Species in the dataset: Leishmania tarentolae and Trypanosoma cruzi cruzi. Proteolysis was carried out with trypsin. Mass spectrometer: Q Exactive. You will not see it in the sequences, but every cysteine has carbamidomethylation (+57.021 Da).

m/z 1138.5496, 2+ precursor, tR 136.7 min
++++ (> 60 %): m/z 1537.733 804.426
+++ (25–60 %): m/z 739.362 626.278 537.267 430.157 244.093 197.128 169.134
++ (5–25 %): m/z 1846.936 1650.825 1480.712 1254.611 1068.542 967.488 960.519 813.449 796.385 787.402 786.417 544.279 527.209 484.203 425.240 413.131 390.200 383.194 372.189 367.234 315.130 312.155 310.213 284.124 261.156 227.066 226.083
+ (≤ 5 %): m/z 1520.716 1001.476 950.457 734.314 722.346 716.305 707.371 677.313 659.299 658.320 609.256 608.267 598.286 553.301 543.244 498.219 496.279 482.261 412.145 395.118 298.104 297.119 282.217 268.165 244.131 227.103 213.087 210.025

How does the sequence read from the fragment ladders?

Since the precursor at m/z 1138.5496 has charge 2+, its neutral mass is 2275.085 Da.

Beginning at water plus a proton (19.018), read the y ions from the C-terminus:
y2 261.156: +242.138 = a mass that would fit E + L/I, or K + N
y3 390.200: +129.044 = E
y4 537.267: +147.067 = F
y6 707.371: +170.104 = a mass that would fit A + V, or G + L/I
y7 804.426: +97.055 = P
y8 967.488: +163.062 = Y
y9 1068.542: +101.054 = T
y10 1254.611: +186.069 = W
y12 1480.712: +226.101 = a mass that would fit E + P
y13 1537.733: +57.021 = G
y14 1650.825: +113.092 = L/I
y16 1846.936: +196.111 = a mass that would fit P + V
Gap between the last y ion and the whole peptide (MH+): 429.16 = unidentified residues

Stepping through the b ions from the N-terminus, beginning from a proton (1.007):
b2 244.093: +243.086 = a mass that would fit D + Q, or E + N, or G + W
b3 315.130: +71.037 = A
b4 430.157: +115.027 = D
b5 527.209: +97.052 = P
b6 626.278: +99.069 = V
b7 739.362: +113.084 = L/I
b8 796.385: +57.023 = G

Partial sequence: <243.086>ADPVLG<226.101>WTYP<170.104>FE<242.138>. I and L are not distinguished.

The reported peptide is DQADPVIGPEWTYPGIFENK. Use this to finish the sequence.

DQ weighs 243.086, for the gap of 243.086.
PE weighs 226.095, for the gap of 226.101.
GI weighs 170.106, for the gap of 170.104.
NK weighs 242.138, for the gap of 242.138.
The peptide's calculated mass is 2275.080 Da.

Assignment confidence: very high, 99%
Fragment ions: {"261.156": "y2", "390.200": "y3", "537.267": "y4", "707.371": "y6", "804.426": "y7", "967.488": "y8", "1068.542": "y9", "1254.611": "y10", "1480.712": "y12", "1537.733": "y13", "1650.825": "y14", "1846.936": "y16", "244.093": "b2", "315.130": "b3", "430.157": "b4", "527.209": "b5", "626.278": "b6", "739.362": "b7", "796.385": "b8", "244.131": "y2-NH3", "372.189": "y3-H2O", "786.417": "y7-H2O", "787.402": "y7-NH3", "950.457": "y8-NH3", "1520.716": "y13-NH3", "226.083": "b2-H2O", "227.066": "b2-NH3", "297.119": "b3-H2O", "298.104": "b3-NH3", "412.145": "b4-H2O", "413.131": "b4-NH3", "608.267": "b6-H2O", "609.256": "b6-NH3", "598.286": "a6", "169.134": "int PV-CO", "197.128": "int PV", "213.087": "int DP", "227.103": "int PE", "268.165": "int IGP", "284.124": "int ADP", "310.213": "int PVI", "312.155": "int DPV", "367.234": "int PVIG", "383.194": "int ADPV", "425.240": "int DPVI", "544.279": "int PGIFE", "658.320": "int PGIFEN"}